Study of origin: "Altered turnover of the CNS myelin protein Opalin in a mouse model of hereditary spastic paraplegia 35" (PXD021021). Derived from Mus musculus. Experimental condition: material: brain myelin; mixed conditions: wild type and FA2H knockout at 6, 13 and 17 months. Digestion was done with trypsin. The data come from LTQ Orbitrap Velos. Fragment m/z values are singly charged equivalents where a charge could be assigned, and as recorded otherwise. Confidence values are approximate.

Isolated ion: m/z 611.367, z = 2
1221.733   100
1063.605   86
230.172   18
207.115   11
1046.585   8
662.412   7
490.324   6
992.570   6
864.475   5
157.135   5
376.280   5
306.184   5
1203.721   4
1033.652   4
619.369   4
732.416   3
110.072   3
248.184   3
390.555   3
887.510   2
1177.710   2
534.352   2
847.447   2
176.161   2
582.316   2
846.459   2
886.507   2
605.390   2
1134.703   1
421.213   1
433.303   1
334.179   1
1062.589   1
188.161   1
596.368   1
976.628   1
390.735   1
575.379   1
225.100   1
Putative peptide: STGK(tmt)ENK(tmt) (0.90)
Fragment ions: parent at 1221.733, cleaved tag at 230.172, y2 at 490.324, y1 at 376.280, y5 at 1033.652, y3 at 619.369, b5 at 732.416, b6 at 846.459, y6 at 1134.703, y4 at 976.628